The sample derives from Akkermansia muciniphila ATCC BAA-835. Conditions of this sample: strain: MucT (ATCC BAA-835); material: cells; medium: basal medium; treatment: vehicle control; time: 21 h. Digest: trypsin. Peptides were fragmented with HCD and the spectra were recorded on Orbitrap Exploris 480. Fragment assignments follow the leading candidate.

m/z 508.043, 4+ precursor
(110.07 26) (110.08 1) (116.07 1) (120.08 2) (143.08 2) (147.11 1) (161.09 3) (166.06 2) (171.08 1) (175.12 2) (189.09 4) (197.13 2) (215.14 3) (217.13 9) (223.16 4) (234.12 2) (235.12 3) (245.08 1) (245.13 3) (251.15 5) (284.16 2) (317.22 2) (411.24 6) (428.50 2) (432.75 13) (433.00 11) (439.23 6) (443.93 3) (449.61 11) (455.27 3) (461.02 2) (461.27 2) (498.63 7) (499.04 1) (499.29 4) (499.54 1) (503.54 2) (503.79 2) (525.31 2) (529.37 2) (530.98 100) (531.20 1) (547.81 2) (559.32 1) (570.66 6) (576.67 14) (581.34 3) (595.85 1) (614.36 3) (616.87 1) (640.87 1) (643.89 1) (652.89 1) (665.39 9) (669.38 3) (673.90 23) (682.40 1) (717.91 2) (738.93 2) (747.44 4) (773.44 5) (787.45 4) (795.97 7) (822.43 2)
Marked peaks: y1 +R = 175.12, y5 = 559.32, y8^2 +PPR = 455.27, y12^2 = 673.90, y12^3 = 449.61, y13^2 +F = 747.44, y13^3 = 498.63, y14^2 +P = 795.97, y14^3 = 530.98, y15^3 +H = 576.67, y15^4 = 432.75, y16^3 +L = 614.36, y16^4 = 461.02, b2 +ST = 189.09, b4 +LH = 439.23, y10-NH3^2 = 581.34, y11-NH3^2 = 616.87, y12-NH3^2 = 665.39, y13-NH3^2 = 738.93, y14-NH3^2 = 787.45, b2-H2O = 171.08, b3-H2O = 284.16, a2 = 161.09, a4 = 411.24, p-H2O^4 = 503.54, int AA = 143.08, int TL-H2O = 197.13, int TL = 215.14, int PF-CO = 217.13, int LH-CO = 223.16, int HP = 235.12, int PF = 245.13, int LH = 251.15, int PFPALR = 682.40, H immonium = 110.07, F immonium = 120.08, y15^4+i = 433.00, y16^4+i = 461.27, p-H2O^4+i = 503.79
Proposed sequence: STLHPFPALRPPRELAAR
Probability correct: 90%
Modifications: none; Molecular formula: C92H149N29O23; Calculated monoisotopic mass: 2028.1381 Da; Matched intensity: 85%; Backbone bonds with an ion: 8 of 17; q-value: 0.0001; From protein: DUF1015 domain-containing protein (Amuc_0704, B2UQ06); Position in protein: 2-19; Order taken from the database: S1-T2, P7-R10, P11-R13, E14-A17